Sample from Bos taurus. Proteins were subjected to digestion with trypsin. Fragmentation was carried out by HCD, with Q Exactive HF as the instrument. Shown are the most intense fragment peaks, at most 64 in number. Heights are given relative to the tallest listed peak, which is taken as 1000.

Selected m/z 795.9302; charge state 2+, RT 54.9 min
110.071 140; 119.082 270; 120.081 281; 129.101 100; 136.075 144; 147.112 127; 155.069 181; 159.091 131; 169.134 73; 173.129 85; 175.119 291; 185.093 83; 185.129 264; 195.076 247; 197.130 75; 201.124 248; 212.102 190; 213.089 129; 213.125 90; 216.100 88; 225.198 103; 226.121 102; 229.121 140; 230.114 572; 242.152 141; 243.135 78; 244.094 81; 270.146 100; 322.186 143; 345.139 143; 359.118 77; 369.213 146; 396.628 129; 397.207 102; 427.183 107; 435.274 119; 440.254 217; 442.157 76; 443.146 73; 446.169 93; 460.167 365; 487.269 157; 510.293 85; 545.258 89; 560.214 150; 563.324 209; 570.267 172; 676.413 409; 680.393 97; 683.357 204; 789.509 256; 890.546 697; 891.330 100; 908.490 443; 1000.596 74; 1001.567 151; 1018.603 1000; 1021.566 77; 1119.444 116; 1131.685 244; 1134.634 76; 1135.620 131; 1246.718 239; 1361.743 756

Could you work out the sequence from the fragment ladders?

The precursor m/z of 795.9302 at charge 2+ translates to a neutral mass of 1589.846 Da.

Reading the y ions from the C-terminus, with water plus a proton (19.018) as the start:
y1 175.119: +156.101 = R
y2 322.186: +147.067 = F
y3 435.274: +113.088 = L/I
y4 563.324: +128.050 = Q
y5 676.413: +113.089 = L/I
y6 789.509: +113.096 = L/I
y7 890.546: +101.037 = T
y8 1018.603: +128.057 = Q
y9 1131.685: +113.082 = L/I
y10 1246.718: +115.033 = D
y11 1361.743: +115.025 = D
The gap from the last y ion to the whole peptide (MH+) is 229.11, which corresponds to perhaps Q + T (order unknown)

Reading the b ions from the N-terminus, with a proton (1.007) as the start:
b2 230.114: +229.107 = perhaps Q + T (order unknown)
b3 345.139: +115.025 = D
b4 460.167: +115.028 = D

From these steps alone: <229.107>DDLQTLLQLFR. Read L as L or I.

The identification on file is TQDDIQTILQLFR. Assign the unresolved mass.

229.107 = TQ (calculated 229.106)
Its calculated mass is 1589.841 Da, and the precursor gives 1589.846.

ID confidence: 99%
Ions assigned: {"y1": 175.119, "y2": 322.186, "y3": 435.274, "y4": 563.324, "y5": 676.413, "y6": 789.509, "y7": 890.546, "y8": 1018.603, "y9": 1131.685, "y10": 1246.718, "y11": 1361.743, "b2": 230.114, "b3": 345.139, "b4": 460.167, "y8-18": 1000.596, "y8-17": 1001.567, "b2-18": 212.102, "b2-17": 213.089, "b4-18": 442.157, "b4-17": 443.146, "QD internal": 244.094, "QDD internal": 359.118, "imm F": 120.081}